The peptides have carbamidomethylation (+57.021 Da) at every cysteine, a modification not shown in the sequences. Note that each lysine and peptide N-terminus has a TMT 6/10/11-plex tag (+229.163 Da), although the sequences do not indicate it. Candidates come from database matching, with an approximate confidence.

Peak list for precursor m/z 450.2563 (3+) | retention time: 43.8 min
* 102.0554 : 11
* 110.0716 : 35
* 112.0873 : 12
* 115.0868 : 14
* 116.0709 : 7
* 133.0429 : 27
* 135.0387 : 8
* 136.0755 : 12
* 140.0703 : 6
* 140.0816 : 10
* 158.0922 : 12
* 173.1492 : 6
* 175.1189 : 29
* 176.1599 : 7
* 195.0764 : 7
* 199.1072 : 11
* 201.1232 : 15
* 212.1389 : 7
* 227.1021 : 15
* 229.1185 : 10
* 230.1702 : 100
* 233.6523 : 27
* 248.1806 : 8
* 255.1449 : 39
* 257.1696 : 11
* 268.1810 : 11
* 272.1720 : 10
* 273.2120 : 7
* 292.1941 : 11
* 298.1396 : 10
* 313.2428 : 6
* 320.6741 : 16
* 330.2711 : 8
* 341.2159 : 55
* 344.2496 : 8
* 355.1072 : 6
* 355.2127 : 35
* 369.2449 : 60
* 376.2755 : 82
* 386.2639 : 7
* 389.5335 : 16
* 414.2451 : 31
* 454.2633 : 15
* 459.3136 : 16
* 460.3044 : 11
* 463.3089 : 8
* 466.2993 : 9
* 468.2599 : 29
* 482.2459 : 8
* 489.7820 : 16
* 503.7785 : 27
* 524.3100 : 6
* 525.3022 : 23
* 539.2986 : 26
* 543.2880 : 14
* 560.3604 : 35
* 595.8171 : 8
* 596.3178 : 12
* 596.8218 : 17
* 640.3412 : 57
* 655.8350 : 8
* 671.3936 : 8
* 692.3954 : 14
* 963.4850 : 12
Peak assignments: E immonium at 102.06, R-NH3 immonium at 112.09, y1-NH3 at 158.09, y1 at 175.12, tag ion at 230.17, b2-NH3²⁺ at 233.65, y2-NH3 at 255.14, y2 at 272.17, int(PEA) at 298.14, y6²⁺ at 320.67, b4²⁺ at 355.21, y4 at 414.25, b2-NH3 at 466.30, b6²⁺ at 468.26, y9²⁺ at 482.25, b7²⁺ at 503.78, b8²⁺ at 539.30, y5 at 543.29, y6 at 640.34, b4-NH3 at 692.40, y9 at 963.49
Sequence: RPPEPEAAPR
Probability correct: 99%
Chemical formula: C56[13C]4H98N17[15N]O17
Bond coverage: 7 of 9
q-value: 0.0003
Observed mass: 1347.747 Da

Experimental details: Source organism: Canis lupus familiaris. Conditions of this sample: material: cerebrospinal fluid. Digested with trypsin. Spectrometer: Q Exactive Plus.